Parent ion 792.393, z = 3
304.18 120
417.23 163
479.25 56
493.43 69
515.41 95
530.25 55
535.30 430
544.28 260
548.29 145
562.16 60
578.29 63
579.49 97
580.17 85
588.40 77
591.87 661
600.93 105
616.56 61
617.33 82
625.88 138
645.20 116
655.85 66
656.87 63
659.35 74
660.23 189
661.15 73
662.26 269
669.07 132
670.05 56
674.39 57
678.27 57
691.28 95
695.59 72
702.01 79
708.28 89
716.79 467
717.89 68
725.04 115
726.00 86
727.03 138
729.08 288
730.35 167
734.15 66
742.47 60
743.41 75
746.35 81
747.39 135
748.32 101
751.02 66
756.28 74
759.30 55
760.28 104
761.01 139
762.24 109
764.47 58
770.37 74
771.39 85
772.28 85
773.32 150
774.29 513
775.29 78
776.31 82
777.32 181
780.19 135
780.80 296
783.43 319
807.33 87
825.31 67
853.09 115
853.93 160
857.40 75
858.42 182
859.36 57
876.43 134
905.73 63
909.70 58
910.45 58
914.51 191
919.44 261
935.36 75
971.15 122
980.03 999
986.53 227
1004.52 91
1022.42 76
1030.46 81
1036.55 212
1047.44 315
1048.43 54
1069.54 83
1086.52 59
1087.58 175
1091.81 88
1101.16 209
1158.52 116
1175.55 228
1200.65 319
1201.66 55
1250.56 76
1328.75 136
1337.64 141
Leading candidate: (+229.16)-EEELQQTLQQEQNMLER
Chance of being right: 99%
Theoretical neutral mass: 2374.1637 Da; Bonds covered: 13 of 16; Taxon: Rattus norvegicus; Precursor neutral mass: 2374.157 Da
Assignments: 304.18 (y2); 417.23 (y3); 515.41 (y8-H2O(2+)); 530.25 (y4-H2O); 548.29 (y4); 588.40 (y9(2+)); 591.87 (b8-H2O(2+)); 600.93 (b8(2+)); 617.33 (b3); 655.85 (b9-H2O(2+)); 662.26 (y5); 695.59 (y11(2+)); 729.08 (b10(2+)); 730.35 (b4); 759.30 (y12(2+)); 773.32 (y6-NH3); 857.40 (b12(2+)); 858.42 (b5); 859.36 (b5 13C); 914.51 (b13(2+)); 919.44 (y7); 971.15 (b14-H2O(2+)); 980.03 (b14(2+)); 986.53 (b6); 1030.46 (y8-NH3); 1036.55 (b15(2+)); 1047.44 (y8); 1048.43 (y8 13C); 1069.54 (b7-H2O); 1087.58 (b7); 1101.16 (b16(2+)); 1158.52 (y9-NH3); 1175.55 (y9); 1200.65 (b8); 1201.66 (b8 13C); 1328.75 (b9)

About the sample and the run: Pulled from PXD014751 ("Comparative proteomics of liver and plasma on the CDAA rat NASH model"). Organism(s): Rattus norvegicus. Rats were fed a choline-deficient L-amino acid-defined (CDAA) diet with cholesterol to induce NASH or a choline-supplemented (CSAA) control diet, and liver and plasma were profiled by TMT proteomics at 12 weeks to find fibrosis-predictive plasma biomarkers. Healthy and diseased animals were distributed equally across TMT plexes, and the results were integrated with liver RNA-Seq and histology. Conditions of this sample: strain: Han Wistar (RjHan:WI); time: 12 weeks on diet; diet: CDAA and CSAA animals mixed in one TMT plex. Protease: trypsin. MS instrument: Orbitrap Fusion Lumos | fragmentation: CID. Fragment tolerance: 0.5 m/z.